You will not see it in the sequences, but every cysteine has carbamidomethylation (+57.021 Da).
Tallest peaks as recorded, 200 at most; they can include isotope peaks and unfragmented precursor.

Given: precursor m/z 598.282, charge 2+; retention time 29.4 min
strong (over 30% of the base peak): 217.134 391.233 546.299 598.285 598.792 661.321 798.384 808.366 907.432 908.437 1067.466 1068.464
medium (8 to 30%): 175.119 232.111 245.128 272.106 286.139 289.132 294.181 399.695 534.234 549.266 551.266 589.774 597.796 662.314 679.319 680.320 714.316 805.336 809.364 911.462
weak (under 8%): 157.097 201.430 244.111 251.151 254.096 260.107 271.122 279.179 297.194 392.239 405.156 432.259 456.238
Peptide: KCVEQCPFK
Conf.: 99%
Modified residues: only the fixed ones | Chemical formula: C51H82N14O15S2 | Calculated monoisotopic mass: 1194.5526 Da | Share of listed intensity explained: 72% | Order not shown by the fragments: F8-K9
Matched peaks: y8 = 1067.466 | y3 = 391.233 | y7 = 907.432 | y8 isotope = 1068.464 | precursor 2+ isotope = 598.792 | precursor 2+ = 598.285 | y6 = 808.366 | y7 isotope = 908.437 | internal PF-CO = 217.134 | y4 = 551.266 | b6 = 805.336 | internal CV-CO = 232.111 | y5 = 679.319 | b2-NH3 = 272.106 | y2 = 294.181 | b2 = 289.132 | y8 2+ = 534.234 | precursor-NH3 2+ = 589.774 | y6 isotope = 809.364 | internal PF = 245.128 | y5 isotope = 680.320 | b2-H2O = 271.122 | y3 isotope = 392.239 | internal CPF = 405.156 | internal CV = 260.107

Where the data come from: Organism(s): Nitrospira marina Nb-295. Sample conditions: strain: Nb-295; material: cells. Protease used: trypsin. Spectra were acquired on Q Exactive.